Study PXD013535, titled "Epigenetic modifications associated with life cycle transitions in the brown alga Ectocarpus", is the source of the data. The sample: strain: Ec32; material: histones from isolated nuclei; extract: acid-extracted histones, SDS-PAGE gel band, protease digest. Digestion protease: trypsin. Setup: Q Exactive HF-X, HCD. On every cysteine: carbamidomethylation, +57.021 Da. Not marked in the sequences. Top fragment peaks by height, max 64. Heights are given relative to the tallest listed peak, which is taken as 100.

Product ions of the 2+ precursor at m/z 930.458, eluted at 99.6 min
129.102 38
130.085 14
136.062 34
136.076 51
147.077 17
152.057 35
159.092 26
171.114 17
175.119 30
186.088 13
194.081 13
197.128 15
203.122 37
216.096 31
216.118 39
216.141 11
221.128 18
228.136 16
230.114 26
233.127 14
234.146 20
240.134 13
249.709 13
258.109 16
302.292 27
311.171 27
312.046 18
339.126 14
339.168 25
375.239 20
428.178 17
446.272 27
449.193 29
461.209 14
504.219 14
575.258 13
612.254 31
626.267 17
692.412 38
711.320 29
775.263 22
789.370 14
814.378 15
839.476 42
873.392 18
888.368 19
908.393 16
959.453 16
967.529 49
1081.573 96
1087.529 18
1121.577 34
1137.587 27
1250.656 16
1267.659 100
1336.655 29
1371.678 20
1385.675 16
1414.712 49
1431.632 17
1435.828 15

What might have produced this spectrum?
ADGTTFWNQFFVASLR
Probability correct: 0.99

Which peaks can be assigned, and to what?
W immonium = 159.092, y1 = 175.119, a3 = 216.096, y3 = 375.239, b5-H2O = 428.178, y4 = 446.272, y6 = 692.412, y7 = 839.476, y8 = 967.529, y9 = 1081.573, y10-NH3 = 1250.656, y10 = 1267.659, y11 = 1414.712